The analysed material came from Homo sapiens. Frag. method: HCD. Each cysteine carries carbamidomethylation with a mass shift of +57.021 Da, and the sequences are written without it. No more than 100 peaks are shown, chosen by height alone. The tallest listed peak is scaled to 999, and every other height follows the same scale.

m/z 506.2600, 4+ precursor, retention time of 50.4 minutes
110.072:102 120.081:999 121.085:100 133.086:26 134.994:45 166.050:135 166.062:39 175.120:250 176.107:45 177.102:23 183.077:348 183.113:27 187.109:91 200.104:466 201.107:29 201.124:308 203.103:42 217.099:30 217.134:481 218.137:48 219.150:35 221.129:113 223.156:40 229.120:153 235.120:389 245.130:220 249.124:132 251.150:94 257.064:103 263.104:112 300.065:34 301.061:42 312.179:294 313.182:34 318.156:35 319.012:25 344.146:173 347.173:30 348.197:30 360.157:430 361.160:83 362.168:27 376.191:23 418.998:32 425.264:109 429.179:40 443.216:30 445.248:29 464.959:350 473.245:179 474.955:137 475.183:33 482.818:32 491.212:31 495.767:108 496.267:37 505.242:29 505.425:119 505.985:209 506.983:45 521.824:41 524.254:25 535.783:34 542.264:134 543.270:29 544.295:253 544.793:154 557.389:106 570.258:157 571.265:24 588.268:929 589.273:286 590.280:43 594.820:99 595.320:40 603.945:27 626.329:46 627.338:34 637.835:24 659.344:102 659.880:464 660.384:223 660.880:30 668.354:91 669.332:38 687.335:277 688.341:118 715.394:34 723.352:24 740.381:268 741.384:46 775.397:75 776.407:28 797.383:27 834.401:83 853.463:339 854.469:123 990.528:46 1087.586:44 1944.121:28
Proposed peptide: PFDLDVFTPHLNSNLHR
P(correct): 99%
Other candidates: none
Modified residues: none
Formula: C92H136N26O26
Theoretical neutral mass: 2021.0119 Da
Precursor mass error: -0.5 ppm
Explained intensity: 69%
Bonds covered: 14 of 16
Species: Homo sapiens
Residues the ladder does not order: P1-F2, S13-N14
Fragment ions:
mz,ion
120.081,imm F
588.268,b5
217.134,a2
360.157,b3
235.120,int. PH
853.463,y7
201.124,int. DL-CO
312.179,y2
589.273,b5 iso1
687.335,b6
740.381,y6
544.295,y9²⁺
175.120,y1
245.130,b2
473.245,b4
344.146,int. DLD
570.258,b5-H2O
544.793,y9²⁺ iso1
229.120,int. DL
249.124,int. FT
854.469,y7 iso1
688.341,b6 iso1
221.129,int. FT-CO
263.104,int. FD
425.264,y3
495.767,y8²⁺
110.072,imm H
659.344,y11-H2O²⁺
121.085,imm F iso1
594.820,y10²⁺
251.150,int. HL
668.354,y11²⁺
361.160,b3 iso1
834.401,b7
775.397,y13²⁺
218.137,a2 iso1
741.384,y6 iso1
626.329,y5
990.528,y8
1087.586,y9
590.280,b5 iso2
223.156,int. HL-CO
595.320,y10²⁺ iso1
669.332,b6-H2O
496.267,y8²⁺ iso1
627.338,y5 iso1
535.783,y9-NH3²⁺
313.182,y2 iso1
491.212,int. FDLD
443.216,int. DLDV
445.248,a4
723.352,y6-NH3
571.265,b5-H2O iso1
376.191,int. FDL